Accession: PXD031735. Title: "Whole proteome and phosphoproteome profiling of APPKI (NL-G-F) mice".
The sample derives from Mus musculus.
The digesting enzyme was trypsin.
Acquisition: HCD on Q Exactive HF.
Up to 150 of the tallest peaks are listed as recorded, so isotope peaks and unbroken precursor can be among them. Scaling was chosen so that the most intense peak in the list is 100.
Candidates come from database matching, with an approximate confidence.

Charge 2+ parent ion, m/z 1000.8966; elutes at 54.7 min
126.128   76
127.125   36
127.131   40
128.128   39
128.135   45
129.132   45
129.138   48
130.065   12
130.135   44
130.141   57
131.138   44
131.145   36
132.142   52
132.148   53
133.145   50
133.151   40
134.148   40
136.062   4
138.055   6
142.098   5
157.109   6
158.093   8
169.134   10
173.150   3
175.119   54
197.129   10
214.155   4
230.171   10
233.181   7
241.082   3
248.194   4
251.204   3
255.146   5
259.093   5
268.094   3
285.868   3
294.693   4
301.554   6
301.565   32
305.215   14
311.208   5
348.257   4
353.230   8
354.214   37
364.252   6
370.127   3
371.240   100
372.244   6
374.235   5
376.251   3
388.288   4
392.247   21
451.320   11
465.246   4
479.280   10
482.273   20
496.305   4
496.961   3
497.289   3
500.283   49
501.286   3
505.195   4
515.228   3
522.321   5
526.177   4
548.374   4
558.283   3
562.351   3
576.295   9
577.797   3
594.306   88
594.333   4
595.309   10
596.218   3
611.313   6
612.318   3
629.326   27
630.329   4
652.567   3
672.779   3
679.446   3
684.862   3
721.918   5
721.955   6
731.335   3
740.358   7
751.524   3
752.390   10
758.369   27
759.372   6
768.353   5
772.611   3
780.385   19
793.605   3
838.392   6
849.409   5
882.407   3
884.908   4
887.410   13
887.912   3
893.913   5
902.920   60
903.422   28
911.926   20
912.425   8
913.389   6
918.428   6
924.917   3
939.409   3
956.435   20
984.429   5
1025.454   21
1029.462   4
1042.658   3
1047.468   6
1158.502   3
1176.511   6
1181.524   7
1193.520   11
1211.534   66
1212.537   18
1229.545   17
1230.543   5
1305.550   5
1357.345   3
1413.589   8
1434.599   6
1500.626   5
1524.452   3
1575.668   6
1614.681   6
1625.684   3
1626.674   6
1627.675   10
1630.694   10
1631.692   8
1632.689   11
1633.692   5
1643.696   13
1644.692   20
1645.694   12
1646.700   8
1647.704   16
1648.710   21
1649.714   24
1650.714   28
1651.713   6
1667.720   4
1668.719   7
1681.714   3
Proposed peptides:
1. [+304.2071]-SSDWS[+79.9663]S[+79.9663]EEEEPVR	firm, 99%
Modifications: a TMTpro tag on the N-terminus, phosphorylation on S5 and phosphorylation on S6; Elemental formula: C71[13C]7H120N18[15N]2O37P2; Theoretical neutral mass: 1999.7774 Da; Mass error: +0.6 ppm; Matched intensity: 62%; Bond coverage: 10 of 12; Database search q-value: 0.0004; Precursor neutral mass: 1999.779 Da
Labelled peaks: 126.13 (tag reporter), 127.13 (tag reporter), 127.13 (tag reporter), 128.13 (tag reporter), 128.14 (tag reporter), 129.13 (tag reporter), 129.14 (tag reporter), 130.14 (tag reporter), 130.14 (tag reporter), 131.14 (tag reporter), 131.15 (tag reporter), 132.14 (tag reporter), 132.15 (tag reporter), 133.15 (tag reporter), 133.15 (tag reporter), 134.15 (tag reporter), 157.11 (y1-H2O), 158.09 (y1-NH3), 169.13 (int PV-CO), 175.12 (y1), 197.13 (int PV), 241.08 (int EE-H2O), 259.09 (int EE), 305.22 (intact tag), 353.23 (y3-H2O), 354.21 (y3-NH3), 364.25 (a1), 371.24 (y3), 372.24 (y3 isotope), 392.25 (b1), 479.28 (b2), 482.27 (y4-H2O), 500.28 (y4), 501.29 (y4 isotope), 576.30 (b3-H2O), 594.31 (b3), 595.31 (b3 isotope), 611.31 (y5-H2O), 612.32 (y5-H2O isotope), 629.33 (y5), 630.33 (y5 isotope), 740.36 (y6-H2O), 752.39 (a4), 758.37 (y6), 759.37 (y6 isotope), 780.39 (b4), 849.41 (b5-H3PO4), 887.41 (y7), 956.44 (y8-H3PO4)